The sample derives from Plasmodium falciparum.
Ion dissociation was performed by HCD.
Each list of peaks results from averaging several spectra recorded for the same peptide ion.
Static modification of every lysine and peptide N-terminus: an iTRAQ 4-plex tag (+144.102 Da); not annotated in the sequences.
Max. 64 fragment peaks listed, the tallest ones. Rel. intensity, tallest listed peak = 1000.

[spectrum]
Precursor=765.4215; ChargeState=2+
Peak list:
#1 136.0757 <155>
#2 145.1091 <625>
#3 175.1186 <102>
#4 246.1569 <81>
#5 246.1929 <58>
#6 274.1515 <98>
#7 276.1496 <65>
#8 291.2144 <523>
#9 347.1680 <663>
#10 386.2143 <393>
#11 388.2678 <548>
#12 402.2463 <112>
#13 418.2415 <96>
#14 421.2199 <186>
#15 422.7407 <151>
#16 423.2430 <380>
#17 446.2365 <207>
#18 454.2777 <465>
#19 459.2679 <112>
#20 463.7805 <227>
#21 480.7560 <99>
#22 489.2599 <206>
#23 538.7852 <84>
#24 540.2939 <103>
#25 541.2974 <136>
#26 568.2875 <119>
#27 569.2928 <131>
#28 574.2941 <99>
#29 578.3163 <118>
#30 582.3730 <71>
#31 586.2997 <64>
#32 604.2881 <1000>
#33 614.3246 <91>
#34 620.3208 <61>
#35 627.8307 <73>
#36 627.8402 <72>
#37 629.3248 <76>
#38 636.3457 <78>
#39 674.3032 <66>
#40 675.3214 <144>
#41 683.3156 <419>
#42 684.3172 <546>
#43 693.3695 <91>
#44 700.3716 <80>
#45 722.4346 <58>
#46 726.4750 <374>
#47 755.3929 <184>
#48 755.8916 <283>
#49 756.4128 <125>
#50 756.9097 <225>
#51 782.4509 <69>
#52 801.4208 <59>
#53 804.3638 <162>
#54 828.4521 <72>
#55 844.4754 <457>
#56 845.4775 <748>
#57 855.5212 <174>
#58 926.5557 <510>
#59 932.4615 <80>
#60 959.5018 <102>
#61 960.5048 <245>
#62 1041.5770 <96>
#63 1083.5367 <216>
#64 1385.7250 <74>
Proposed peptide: MVNDAEKYK (0.99)
Share of listed intensity explained: 40%; Bonds covered: 8 of 8
Peak labels:
136.0757 Y immonium
145.1091 intact tag
276.1496 b1
291.2144 y1
454.2777 y2
463.7805 y5++
489.2599 b3
538.7852 b7++
578.3163 y7++
604.2881 b4
620.3208 b8++
636.3457 internal-AEKY
675.3214 b5
726.4750 y3
756.4128 prec-H2O++
756.9097 prec-NH3++
804.3638 b6
855.5212 y4
926.5557 y5
1041.5770 y6